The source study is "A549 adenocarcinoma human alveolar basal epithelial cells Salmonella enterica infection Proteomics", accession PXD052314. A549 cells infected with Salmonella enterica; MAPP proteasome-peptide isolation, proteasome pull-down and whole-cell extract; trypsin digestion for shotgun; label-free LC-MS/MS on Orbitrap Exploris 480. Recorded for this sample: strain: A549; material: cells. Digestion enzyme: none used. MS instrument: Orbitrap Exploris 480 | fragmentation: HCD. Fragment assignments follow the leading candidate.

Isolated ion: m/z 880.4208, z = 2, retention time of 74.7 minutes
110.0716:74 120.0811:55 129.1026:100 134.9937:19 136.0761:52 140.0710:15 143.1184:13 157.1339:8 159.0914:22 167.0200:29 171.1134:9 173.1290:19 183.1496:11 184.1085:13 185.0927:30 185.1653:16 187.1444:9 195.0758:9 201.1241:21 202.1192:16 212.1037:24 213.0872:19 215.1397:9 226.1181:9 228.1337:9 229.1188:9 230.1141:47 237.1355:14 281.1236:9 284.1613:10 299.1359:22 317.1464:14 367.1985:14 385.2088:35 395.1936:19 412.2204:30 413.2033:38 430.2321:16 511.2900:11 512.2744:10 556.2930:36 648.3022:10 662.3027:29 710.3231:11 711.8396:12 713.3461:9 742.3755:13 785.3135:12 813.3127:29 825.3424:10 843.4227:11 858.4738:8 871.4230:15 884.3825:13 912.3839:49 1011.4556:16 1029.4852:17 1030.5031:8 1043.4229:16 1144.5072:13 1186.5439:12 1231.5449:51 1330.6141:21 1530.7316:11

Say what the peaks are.
| m/z | ion |
|---|---|
| 110.07 | immonium H |
| 1231.54 | y11 |
| 230.11 | b2 |
| 413.20 | b4-17 |
| 556.29 | y5 |
| 412.22 | b4-18 |
| 662.30 | b12-18^2+ |
| 212.10 | b2-18 |
| 159.09 | immonium W |
| 299.14 | b3-18 |
| 1330.61 | y12 |
| 201.12 | internal SL |
| 173.13 | internal SL-28 |
| 213.09 | b2-17 |
| 1029.49 | y9 |
| 202.12 | a2 |
| 430.23 | b4 |
| 871.42 | prec-18^2+ |
| 237.14 | internal HV |
| 317.15 | b3 |
| 742.38 | y6 |
| 1144.51 | y10 |
| 711.84 | b13-18^2+ |
| 1186.54 | b11-18 |
| 1530.73 | y14 |
| 843.42 | y7 |
| 511.29 | b5-18 |
| 512.27 | b5-17 |
| 171.11 | y2-18 |
| 713.35 | b7-18 |

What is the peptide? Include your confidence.
QTSLVSDGETWHVMGI
Posterior probability: 99%

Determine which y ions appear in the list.
y5, y6, y7, y9, y10, y11, y12 and y14.